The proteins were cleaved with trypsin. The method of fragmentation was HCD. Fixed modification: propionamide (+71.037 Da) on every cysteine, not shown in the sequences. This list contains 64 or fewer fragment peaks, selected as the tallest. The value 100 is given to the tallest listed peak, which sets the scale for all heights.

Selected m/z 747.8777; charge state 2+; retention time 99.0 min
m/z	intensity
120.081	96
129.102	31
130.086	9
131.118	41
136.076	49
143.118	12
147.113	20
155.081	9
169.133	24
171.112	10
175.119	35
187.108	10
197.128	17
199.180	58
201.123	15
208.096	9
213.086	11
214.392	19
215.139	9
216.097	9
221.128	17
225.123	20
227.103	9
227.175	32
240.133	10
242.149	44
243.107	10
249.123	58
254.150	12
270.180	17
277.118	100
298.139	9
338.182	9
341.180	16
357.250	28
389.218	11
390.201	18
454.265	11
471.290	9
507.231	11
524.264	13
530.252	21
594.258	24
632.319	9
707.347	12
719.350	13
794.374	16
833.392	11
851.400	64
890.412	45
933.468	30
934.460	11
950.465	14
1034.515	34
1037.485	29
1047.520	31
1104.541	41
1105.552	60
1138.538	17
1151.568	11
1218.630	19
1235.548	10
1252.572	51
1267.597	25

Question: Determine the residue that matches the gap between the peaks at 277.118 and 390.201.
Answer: A gap of 113.083 fits leucine or isoleucine (L/I), residue mass 113.084.

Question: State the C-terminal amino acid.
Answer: K, lysine.

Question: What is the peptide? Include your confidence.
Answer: FEIATGEEFNPIK (0.99)

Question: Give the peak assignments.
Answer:
imm(F) 120.081
y1-H2O 129.102
y1-NH3 130.086
y1 147.113
a2 249.123
b2 277.118
y3 357.250
b3 390.201
y4-NH3 454.265
y4 471.290
y8 933.468
y9 1034.515
y10 1105.552
y11 1218.630
b11 1235.548

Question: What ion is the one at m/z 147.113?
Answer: m/z: 147.113 | Ion: y1 | Description: the last residue (K), charge 1+